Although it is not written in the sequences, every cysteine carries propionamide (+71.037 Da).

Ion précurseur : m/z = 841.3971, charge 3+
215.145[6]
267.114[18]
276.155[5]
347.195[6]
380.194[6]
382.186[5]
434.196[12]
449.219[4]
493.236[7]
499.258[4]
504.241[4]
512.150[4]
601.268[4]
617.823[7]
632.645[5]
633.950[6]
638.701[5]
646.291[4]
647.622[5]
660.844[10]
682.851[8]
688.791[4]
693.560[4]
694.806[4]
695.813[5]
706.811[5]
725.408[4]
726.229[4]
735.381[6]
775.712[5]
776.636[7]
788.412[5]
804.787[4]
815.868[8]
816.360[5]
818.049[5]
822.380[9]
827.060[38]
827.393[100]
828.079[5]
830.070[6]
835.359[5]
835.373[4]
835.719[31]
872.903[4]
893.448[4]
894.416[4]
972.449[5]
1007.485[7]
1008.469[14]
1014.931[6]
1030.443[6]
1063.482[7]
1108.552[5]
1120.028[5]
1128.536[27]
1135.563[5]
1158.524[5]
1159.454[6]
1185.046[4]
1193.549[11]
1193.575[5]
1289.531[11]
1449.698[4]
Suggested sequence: HELQANCYEEVKDR(cit)CTLAEK
Estimated probability: 90%
Modified residues: citrullination on R14 | Monoisotopic mass: 2521.1577 Da | Cleavages seen: 12 of 19 | Organism: Homo sapiens | Observed mass: 2521.169 Da | Order not fixed by the main ion series: H1-E2, Q4-A5, N6-C7, C15-L17, E19-K20
Annotation:
mz,ion
267.114,b2
276.155,y2
347.195,y3
380.194,b3
434.196,b7^2+
504.241,y8^2+
617.823,y10^2+
735.381,y6
815.868,b13^2+
835.719,precursor-17^3+
894.416,b14^2+
972.449,y15^2+
1007.485,y8
1030.443,b8
1063.482,y17-17^2+
1120.028,y18-17^2+
1128.536,y18^2+
1135.563,y9

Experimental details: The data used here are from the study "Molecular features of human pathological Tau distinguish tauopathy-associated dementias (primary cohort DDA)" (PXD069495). Source organism: Homo sapiens. Conditions of this sample: material: cerebral cortex; clinical group: Alzheimer disease; extract: sarkosyl-insoluble fraction. Protein digestion was performed with trypsin. The experiment used timsTOF Pro as its mass spectrometer.